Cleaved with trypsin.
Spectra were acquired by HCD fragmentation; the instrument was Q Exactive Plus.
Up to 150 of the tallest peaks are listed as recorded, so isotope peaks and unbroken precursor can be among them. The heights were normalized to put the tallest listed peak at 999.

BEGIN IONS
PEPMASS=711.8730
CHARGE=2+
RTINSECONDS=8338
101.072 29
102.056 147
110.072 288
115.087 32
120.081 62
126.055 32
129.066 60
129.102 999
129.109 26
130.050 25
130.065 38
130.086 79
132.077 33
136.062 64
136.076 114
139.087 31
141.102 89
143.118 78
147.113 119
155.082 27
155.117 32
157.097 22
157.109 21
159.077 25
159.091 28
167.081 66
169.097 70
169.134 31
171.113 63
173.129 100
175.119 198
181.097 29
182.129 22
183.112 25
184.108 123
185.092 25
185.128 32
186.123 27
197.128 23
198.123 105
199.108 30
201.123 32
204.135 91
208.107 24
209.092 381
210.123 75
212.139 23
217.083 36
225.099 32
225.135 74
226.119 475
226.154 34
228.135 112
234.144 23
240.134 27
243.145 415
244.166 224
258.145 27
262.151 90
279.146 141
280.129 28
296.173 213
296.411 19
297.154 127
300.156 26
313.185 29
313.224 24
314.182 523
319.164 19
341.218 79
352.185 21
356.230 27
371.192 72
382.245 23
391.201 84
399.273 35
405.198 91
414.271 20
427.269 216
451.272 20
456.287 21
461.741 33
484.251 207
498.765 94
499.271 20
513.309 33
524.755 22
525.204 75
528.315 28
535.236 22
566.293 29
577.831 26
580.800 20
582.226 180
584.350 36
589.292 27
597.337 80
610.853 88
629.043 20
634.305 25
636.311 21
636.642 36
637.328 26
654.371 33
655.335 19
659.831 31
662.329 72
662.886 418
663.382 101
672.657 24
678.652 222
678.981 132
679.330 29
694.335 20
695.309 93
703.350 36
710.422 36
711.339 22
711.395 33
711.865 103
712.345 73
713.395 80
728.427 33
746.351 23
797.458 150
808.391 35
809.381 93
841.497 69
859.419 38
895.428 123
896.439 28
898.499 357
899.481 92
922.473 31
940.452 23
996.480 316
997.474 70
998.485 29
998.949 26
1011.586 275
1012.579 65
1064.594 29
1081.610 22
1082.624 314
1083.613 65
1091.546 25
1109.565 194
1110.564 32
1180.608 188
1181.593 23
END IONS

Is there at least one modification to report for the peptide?
Yes, it has phosphorylation on S12.

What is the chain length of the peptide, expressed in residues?
Length: 14 residues.

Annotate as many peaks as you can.
m/z 147.113: y1
m/z 244.166: y2
m/z 525.204: y5
m/z 582.226: y6
m/z 695.309: y7
m/z 808.391: y8
m/z 895.428: y9
m/z 996.480: y10
m/z 1109.565: y11
m/z 1180.608: y12
m/z 243.145: b2
m/z 314.182: b3
m/z 427.269: b4
m/z 528.315: b5
m/z 728.427: b7
m/z 129.102: y1-H2O
m/z 130.086: y1-NH3
m/z 226.154: y2-H2O
m/z 313.185: y3-H3PO4
m/z 484.251: y6-H3PO4
m/z 797.458: y9-H3PO4
m/z 898.499: y10-H3PO4
m/z 1011.586: y11-H3PO4
m/z 1091.546: y11-H2O
m/z 1082.624: y12-H3PO4
m/z 225.135: b2-H2O
m/z 226.119: b2-NH3
m/z 296.173: b3-H2O
m/z 297.154: b3-NH3
m/z 597.337: b6-H2O
m/z 1081.610: b12-H3PO4
m/z 399.273: a4
m/z 662.886: precursor-H3PO4++
m/z 703.350: precursor-NH3++
m/z 143.118: int LG-CO
m/z 171.113: int LG
m/z 173.129: int SL-CO
m/z 183.112: int SL-H2O
m/z 185.128: int AI
m/z 201.123: int SL
m/z 228.135: int LGG
m/z 313.224: int KAI
m/z 341.218: int LLGG
m/z 414.271: int KAIT
m/z 663.382: precursor-H3PO4++ isotope
m/z 1110.564: y11 isotope

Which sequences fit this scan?
#1 NKAITSLLGGGS[Phospho]PK - 99%

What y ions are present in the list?
y1, y2, y5, y6, y7, y8, y9, y10, y11 and y12.